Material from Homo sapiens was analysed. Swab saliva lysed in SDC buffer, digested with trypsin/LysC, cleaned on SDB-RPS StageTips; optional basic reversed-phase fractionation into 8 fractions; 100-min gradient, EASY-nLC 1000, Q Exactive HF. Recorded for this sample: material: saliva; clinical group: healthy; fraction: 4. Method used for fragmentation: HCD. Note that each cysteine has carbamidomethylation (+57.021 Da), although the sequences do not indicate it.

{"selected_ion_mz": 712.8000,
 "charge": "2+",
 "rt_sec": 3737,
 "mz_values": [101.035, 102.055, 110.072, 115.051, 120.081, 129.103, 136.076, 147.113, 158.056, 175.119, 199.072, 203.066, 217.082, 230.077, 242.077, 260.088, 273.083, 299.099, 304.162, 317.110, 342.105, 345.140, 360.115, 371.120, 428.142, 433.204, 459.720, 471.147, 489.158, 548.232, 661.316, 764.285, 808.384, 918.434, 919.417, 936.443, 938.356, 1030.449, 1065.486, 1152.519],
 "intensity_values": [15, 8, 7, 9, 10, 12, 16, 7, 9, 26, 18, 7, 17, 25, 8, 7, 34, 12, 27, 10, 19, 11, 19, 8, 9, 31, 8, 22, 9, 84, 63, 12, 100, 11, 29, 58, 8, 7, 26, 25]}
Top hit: [Carbamyl]-GGDSEQFLDEER
Posterior probability: 50%
Could also be: [Carbamyl]-GGDSEQFIDEER [50%]
Neutral mass: 1423.585 Da
Ion assignments, assuming the first:
b_1: 101.035
E immonium: 102.055
F immonium: 120.081
b_2: 158.056
y_1: 175.119
internal SE-H2O: 199.072
internal DS: 203.066
internal SE: 217.082
internal GDS-H2O: 242.077
internal GDS: 260.088
b_3: 273.083
y_2: 304.162
b_4-H2O: 342.105
internal SEQ: 345.140
b_4: 360.115
y_3: 433.204
y_7-H2O²⁺: 459.720
b_5-H2O: 471.147
b_5: 489.158
y_4: 548.232
y_5: 661.316
b_7: 764.285
y_6: 808.384
y_7-H2O: 918.434
y_7-NH3: 919.417
y_7: 936.443
y_8: 1065.486
y_9: 1152.519